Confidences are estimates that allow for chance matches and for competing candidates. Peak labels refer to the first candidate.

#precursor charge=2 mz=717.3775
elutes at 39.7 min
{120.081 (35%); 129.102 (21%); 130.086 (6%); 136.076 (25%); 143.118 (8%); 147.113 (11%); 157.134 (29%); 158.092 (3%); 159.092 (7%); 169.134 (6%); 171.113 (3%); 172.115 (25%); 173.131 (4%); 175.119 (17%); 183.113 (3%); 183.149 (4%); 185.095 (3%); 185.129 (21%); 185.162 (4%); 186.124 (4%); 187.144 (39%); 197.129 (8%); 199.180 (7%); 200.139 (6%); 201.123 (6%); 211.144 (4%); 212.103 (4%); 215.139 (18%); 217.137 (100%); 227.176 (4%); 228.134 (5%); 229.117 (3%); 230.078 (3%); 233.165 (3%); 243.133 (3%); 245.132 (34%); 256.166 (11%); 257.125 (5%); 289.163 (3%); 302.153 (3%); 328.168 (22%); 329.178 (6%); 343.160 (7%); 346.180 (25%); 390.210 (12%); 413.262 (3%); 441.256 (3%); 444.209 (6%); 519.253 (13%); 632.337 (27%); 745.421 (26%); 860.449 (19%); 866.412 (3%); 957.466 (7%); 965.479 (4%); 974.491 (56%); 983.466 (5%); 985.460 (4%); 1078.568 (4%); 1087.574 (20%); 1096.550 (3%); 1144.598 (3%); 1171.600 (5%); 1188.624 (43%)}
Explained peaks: y1 175.119, y2 289.163, y3 390.210, y4 519.253, y5 632.337, y6 745.421, y7 860.449, y8 974.491, y9 1087.574, y10 1188.624, b2 245.132, b3 346.180, b10 1144.598, y1-NH3 158.092, y8-NH3 957.466, y10-NH3 1171.600, b3-H2O 328.168, b4-H2O 441.256, a2 217.137, IT-CO internal 187.144, IT-H2O internal 197.129, IL-CO internal 199.180, IN-CO internal 200.139, DI-CO internal 201.123, IT internal 215.139, IL internal 227.176, IN internal 228.134, DI internal 229.117, ND internal 230.078, LE internal 243.133, IND internal 343.160, TIND internal 444.209
Candidate sequences:
* MITINDILETNR at M+1 (strong)
PTMs: none; Monoisotopic mass: 1431.7392 Da; Explained intensity: 66%; Cleavages seen: 10 of 11

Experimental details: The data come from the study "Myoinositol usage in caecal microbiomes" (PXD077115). Material from Gallus gallus was analysed. The study asks how gut bacteria of laying hens use myo-inositol, using anaerobic enrichment cultures from ileal and caecal digesta of three hens grown in minimal medium without myo-inositol, with unlabelled myo-inositol or with 13C-labelled myo-inositol. Cultures were sampled over a 36 h time course for metaproteomics with protein stable-isotope probing and 13C-NMR metabolomics. Sample conditions: material: enrichment culture cell pellet from caecal digesta; treatment: 13C-labelled myo-inositol, 1 mM; dose: 1 mM; time: 8 hour incubation; medium: anaerobic minimal medium, 39 °C. Protease used: trypsin. These are HCD spectra acquired on Q Exactive HF.